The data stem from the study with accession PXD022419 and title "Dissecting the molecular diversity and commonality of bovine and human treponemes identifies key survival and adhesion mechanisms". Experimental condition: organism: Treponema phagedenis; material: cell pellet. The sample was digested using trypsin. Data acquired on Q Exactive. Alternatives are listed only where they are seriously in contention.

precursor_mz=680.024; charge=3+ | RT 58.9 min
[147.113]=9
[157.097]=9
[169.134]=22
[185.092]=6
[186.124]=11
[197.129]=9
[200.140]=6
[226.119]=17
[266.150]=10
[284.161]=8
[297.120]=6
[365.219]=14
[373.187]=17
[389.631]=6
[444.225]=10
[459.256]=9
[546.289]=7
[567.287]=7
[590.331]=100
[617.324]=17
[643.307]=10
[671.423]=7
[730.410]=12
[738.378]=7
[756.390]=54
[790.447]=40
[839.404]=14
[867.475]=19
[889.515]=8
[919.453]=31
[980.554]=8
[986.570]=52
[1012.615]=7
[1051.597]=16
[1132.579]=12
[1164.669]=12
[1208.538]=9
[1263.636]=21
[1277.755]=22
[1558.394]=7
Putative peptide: IC[+57.0215]EDSGVILALHIASPQSK
ID confidence: secure, 99%
Other possibilities: none close
Modifications: carbamidomethylation on C2
Molecular formula: C88H148N24O29S
Explained intensity: 20%
Cleavages seen: 10 of 18
Source protein: Diguanylate cyclase (GGDEF) domain protein (FUT82_10850, A0A0B7GT23)
Measured neutral mass: 2037.050 Da
Order not fixed by the main ion series: I1-V7, P16-S18
Labelled peaks:
  147.113 y1
  459.256 y4
  546.289 y5
  617.324 y6
  730.410 y7
  867.475 y8
  980.554 y9
  1051.597 y10
  1164.669 y11
  1277.755 y12
Probably mixed in: GSAKPDSIYMPVSIPQFAK/3 at m/z 679.36, with y3 365.219, y5 590.331, b7 643.307, b8 756.390, y7 790.447, y8 889.515, b9 919.453, y9 986.570